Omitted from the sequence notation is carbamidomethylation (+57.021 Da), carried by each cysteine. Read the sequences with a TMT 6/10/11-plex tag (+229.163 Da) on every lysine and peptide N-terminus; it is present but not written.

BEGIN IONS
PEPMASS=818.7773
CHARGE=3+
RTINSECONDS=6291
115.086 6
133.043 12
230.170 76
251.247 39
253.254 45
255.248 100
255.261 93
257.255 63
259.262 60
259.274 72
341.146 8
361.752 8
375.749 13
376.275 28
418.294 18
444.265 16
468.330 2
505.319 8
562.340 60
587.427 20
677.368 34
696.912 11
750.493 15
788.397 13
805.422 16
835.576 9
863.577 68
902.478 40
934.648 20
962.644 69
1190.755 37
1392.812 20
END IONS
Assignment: KYLVIDSDCPQDGEK (99%)
Mass error: +0.8 ppm
Taxon: Mytilus galloprovincialis
Residues whose order the peaks leave open: I5-D6, S7-D8
Ion assignments: intact tag = 230.17, b4 = 962.64, b3 = 863.58, y3 = 562.34, y6 = 902.48, b6 = 1190.76, y4 = 677.37, y1 = 376.28, a4 = 934.65, b1 = 587.43, b8 = 1392.81, y5 = 805.42, b2 = 750.49, b2 2+ = 375.75, y5-NH3 = 788.40, imm C(cam) = 133.04, b8 2+ = 696.91, a3 = 835.58, y2 = 505.32, internal-PQD = 341.15

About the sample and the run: The biological source of the sample is Mytilus galloprovincialis. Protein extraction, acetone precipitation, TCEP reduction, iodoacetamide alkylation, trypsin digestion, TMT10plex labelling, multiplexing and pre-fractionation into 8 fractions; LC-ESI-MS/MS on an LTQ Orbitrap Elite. Proteins were proteolysed with trypsin. Mass spectrometer used: LTQ Orbitrap Elite.